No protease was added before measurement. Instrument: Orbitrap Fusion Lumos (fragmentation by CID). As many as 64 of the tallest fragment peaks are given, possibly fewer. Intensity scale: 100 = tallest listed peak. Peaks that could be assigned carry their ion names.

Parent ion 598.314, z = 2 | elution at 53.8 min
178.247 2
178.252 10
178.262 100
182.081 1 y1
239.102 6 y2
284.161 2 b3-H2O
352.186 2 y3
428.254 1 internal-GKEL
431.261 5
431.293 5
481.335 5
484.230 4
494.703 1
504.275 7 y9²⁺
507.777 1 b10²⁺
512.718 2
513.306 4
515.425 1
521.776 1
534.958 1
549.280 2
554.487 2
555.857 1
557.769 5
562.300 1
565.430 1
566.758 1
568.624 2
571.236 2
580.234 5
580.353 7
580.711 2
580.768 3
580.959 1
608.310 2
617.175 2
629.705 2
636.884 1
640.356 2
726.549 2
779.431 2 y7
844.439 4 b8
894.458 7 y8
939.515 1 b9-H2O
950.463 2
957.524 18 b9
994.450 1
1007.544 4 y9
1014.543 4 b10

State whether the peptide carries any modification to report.
The answer is no.

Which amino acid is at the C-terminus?
Tyrosine, i.e. Y.

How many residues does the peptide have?
Residue count: 11.

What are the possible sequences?
STIDGKELLGY - 99%

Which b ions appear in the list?
b8, b9 and b10.